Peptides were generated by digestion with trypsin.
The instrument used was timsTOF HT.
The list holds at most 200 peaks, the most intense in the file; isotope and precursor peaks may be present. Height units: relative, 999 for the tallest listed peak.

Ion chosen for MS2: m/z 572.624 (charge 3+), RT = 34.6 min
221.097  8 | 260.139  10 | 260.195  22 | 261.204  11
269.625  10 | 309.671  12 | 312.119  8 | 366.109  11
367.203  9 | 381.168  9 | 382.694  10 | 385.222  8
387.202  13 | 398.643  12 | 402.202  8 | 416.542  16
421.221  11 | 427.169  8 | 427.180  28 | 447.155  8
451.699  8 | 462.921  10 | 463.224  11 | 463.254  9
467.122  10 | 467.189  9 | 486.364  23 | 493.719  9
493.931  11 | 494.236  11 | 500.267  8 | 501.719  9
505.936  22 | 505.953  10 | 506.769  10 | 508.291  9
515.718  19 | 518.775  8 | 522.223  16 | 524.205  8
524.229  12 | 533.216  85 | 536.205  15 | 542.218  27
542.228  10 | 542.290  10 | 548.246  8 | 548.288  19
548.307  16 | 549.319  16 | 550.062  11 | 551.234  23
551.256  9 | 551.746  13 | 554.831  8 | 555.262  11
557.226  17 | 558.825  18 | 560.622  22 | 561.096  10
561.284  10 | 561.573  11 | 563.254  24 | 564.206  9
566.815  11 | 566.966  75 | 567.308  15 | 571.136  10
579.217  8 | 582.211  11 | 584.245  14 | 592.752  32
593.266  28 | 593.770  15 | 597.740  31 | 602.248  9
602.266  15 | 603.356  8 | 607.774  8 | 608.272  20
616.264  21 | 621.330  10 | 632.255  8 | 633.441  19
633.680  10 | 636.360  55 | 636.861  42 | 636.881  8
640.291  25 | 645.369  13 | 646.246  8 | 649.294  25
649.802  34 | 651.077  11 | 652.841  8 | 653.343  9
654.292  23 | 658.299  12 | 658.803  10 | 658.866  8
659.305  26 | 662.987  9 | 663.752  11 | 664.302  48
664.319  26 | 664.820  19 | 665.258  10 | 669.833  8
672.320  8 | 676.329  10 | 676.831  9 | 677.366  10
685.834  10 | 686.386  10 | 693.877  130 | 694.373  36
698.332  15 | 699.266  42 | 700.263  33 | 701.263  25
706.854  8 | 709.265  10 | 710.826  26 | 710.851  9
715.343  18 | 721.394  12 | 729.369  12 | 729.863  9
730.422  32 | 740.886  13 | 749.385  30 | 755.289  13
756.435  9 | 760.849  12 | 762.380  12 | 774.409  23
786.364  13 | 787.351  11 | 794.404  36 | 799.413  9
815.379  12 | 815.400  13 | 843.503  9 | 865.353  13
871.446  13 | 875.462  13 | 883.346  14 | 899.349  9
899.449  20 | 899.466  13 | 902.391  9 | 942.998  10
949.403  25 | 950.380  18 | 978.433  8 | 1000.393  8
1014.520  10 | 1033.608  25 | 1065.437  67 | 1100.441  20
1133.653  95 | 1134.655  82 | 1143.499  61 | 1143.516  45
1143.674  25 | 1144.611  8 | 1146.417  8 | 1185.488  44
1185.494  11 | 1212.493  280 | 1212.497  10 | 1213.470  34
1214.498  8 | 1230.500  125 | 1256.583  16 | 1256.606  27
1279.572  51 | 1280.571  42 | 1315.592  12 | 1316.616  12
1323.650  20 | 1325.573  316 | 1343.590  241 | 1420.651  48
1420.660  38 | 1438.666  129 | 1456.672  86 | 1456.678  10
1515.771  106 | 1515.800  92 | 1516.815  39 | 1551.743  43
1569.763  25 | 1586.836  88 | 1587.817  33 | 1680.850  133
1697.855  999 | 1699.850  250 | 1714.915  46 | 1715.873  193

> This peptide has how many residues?
14 residues long.

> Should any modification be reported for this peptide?
Nope.

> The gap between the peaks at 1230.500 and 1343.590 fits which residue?
The gap is 113.090, which matches leucine or isoleucine (L/I), residue mass 113.084.

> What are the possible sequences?
1. EAEDHTERDFLILK	high, 99%

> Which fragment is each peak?
260.195	y2
312.119	b3-H2O
387.202	int(TER)
462.921	y11+++
463.254	y11+++ isotope
486.364	y4
505.936	y12+++
533.216	b9-H2O++
542.218	b9++
548.246	int(ERDF)
558.825	y9-H2O++
564.206	b5-H2O
582.211	b5
633.441	y5
636.360	y10++
636.861	y10++ isotope
665.258	b6-H2O
693.877	y11++
694.373	y11++ isotope
749.385	y12-H2O++
950.380	b8-H2O
1033.608	y8
1065.437	b9-H2O
1212.493	b10-H2O
1213.470	b10-NH3
1230.500	b10
1315.592	a11
1325.573	b11-H2O
1343.590	b11
1438.666	b12-H2O
1456.672	b12
1515.771	y12
1551.743	b13-H2O
1569.763	b13
1586.836	y13
1715.873	precursor